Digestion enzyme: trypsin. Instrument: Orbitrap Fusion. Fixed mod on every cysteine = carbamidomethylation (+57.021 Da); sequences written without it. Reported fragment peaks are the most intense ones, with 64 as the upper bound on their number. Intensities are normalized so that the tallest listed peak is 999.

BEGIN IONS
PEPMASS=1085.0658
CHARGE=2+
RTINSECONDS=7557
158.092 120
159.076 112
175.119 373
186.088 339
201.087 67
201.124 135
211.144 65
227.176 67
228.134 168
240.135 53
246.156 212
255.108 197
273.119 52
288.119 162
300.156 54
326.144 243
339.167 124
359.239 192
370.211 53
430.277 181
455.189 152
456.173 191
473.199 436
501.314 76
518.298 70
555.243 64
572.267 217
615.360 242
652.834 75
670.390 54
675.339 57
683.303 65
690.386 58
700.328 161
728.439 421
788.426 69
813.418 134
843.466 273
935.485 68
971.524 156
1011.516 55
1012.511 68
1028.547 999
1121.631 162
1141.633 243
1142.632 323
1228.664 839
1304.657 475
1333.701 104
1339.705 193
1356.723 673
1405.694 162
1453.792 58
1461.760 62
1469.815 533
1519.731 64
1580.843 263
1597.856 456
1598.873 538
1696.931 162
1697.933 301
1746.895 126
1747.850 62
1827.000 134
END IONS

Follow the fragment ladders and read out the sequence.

Neutral mass 2168.117 Da (precursor m/z 1085.0658, 2+).

y fragments, read from the C-terminus, starting with one water and one proton (19.018):
y1 175.119: +156.101 = R
y2 246.156: +71.037 = A
y3 359.239: +113.083 = L/I
y4 430.277: +71.038 = A
y5 501.314: +71.037 = A
y6 615.360: +114.046 = N
y7 728.439: +113.079 = L/I
y8 843.466: +115.027 = D
y9 971.524: +128.058 = Q
y10 1028.547: +57.023 = G
y11 1141.633: +113.086 = L/I
y12 1228.664: +87.031 = S
y13 1356.723: +128.059 = Q
y14 1469.815: +113.092 = L/I
y15 1597.856: +128.041 = Q
y16 1696.931: +99.075 = V
Remaining mass between the last y ion and MH+: 472.19 = a gap of unknown composition

b series read N-terminus first; origin at a proton (1.007):
b2 186.088: +185.081 = a gap (could be A + N, or G + Q, in either order)
b3 273.119: +87.031 = S
b5 473.199: +200.080 = a gap (could be A + E, in either order)
b6 572.267: +99.068 = V
b7 700.328: +128.061 = Q
b8 813.418: +113.090 = L/I

Putting the steps together: <185.081>S<200.080>VQLQSLGQDLNAALAR. This is not a full sequence. Any L could be I.

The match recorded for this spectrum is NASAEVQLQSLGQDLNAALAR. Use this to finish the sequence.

185.081 Da is NA, whose residues add up to 185.080.
200.080 Da is AE, whose residues add up to 200.080.
Calculated mass 2168.119 Da; observed 2168.117 Da.

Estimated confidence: 99%
Identified fragments: a2 = 158.092 | internal-AS = 159.076 | y1 = 175.119 | b2 = 186.088 | internal-AE = 201.087 | internal-SL = 201.124 | internal-VQ = 228.134 | y2 = 246.156 | b3-H2O = 255.108 | b3 = 273.119 | internal-SAE = 288.119 | internal-AEV = 300.156 | b4-H2O = 326.144 | y3 = 359.239 | internal-QLQ = 370.211 | y4 = 430.277 | b5-H2O = 455.189 | b5-NH3 = 456.173 | b5 = 473.199 | y5 = 501.314 | b6-NH3 = 555.243 | b6 = 572.267 | y6 = 615.360 | b7-NH3 = 683.303 | b7 = 700.328 | y7 = 728.439 | b8 = 813.418 | y8 = 843.466 | y9 = 971.524 | y10-NH3 = 1011.516 | y10-NH3 isotope = 1012.511 | y10 = 1028.547 | y11 = 1141.633 | y11 isotope = 1142.632 | y12 = 1228.664 | y13-NH3 = 1339.705 | y13 = 1356.723 | y14 = 1469.815 | y15-NH3 = 1580.843 | y15 = 1597.856 | y15 isotope = 1598.873 | y16 = 1696.931 | y16 isotope = 1697.933